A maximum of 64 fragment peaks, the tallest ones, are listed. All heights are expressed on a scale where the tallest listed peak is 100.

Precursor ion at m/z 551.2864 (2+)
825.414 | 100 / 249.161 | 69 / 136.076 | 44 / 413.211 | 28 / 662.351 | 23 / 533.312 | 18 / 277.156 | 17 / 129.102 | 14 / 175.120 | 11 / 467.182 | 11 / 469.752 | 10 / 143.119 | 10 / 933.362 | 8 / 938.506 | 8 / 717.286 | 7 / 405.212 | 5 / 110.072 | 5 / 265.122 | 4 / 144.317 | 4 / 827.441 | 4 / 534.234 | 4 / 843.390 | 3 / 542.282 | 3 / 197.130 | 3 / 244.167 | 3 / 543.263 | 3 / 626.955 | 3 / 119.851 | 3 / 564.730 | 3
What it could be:
#1 YIYEKTER | 99%
Modifications: none
Theoretical neutral mass: 1100.5502 Da
Error: +7.3 ppm
Cleavages seen: 6 of 7
From protein: Integration host factor subunit alpha (C3Y92_00740, A0A4P6HFG9)
Location: 14-21
Cleavage: one end was not made by the enzyme
Peaks accounted for:
825.414 | 100 y6 / 249.161 | 69 a2 / 136.076 | 44 imm. Y / 413.211 | 28 y6 2+ / 662.351 | 23 y5 / 533.312 | 18 y4 / 277.156 | 17 b2 / 129.102 | 14 unknown / 175.120 | 11 y1 / 467.182 | 11 unknown / 469.752 | 10 y7 2+ / 143.119 | 10 unknown / 933.362 | 8 unknown / 938.506 | 8 y7 / 717.286 | 7 unknown / 405.212 | 5 y3 / 110.072 | 5 unknown / 265.122 | 4 unknown / 144.317 | 4 unknown / 827.441 | 4 unknown / 534.234 | 4 unknown / 843.390 | 3 unknown / 542.282 | 3 p-H2O 2+ / 197.130 | 3 unknown / 244.167 | 3 unknown / 543.263 | 3 unknown / 626.955 | 3 unknown / 119.851 | 3 unknown / 564.730 | 3 unknown

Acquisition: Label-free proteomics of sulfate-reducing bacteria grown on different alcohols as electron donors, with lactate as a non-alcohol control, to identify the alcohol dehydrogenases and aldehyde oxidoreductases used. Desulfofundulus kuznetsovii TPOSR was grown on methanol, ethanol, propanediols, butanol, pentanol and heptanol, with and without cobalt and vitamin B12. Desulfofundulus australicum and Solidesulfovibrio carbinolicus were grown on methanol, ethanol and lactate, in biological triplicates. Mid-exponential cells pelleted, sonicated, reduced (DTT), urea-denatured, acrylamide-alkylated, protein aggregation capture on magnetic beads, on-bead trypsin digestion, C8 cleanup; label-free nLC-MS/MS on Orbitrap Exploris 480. Sample conditions: material: cells; genotype: wild type; treatment: electron donor: methanol; dose: 20 mM; medium: sulfate basal medium with cobalt and vitamin B12; time: mid-exponential phase. The protease used was trypsin. Which instrument and fragmentation? Orbitrap Exploris 480 and HCD.